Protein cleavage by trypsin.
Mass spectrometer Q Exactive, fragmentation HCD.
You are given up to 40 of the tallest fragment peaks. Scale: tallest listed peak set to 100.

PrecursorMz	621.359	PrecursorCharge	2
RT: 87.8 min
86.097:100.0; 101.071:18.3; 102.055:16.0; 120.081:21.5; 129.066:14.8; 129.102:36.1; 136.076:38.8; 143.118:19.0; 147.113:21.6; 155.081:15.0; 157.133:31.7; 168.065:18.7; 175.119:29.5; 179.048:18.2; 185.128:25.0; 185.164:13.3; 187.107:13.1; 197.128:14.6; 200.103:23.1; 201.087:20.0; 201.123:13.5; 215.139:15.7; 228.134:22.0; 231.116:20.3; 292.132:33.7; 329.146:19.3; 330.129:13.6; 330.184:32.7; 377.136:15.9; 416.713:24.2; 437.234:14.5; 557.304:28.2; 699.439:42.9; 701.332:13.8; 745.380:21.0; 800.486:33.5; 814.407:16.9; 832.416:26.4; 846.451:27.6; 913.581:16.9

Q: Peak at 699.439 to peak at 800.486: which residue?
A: For a gap of 101.047, the match is threonine (T), with residue mass 101.048.

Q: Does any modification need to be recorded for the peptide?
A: No modifications to list.

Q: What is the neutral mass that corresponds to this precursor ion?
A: A neutral mass of 1240.703 Da follows from (m/z − 1.00728) × 2.

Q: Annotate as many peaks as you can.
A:
  147.113 y1
  699.439 y6
  800.486 y7
  129.066 b2
  200.103 b3
  329.146 b4
  129.102 y1-H2O
  101.071 a2
  86.097 imm L/I
  102.055 imm E

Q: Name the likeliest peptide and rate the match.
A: GAAELTPVKLDK, confident, 99%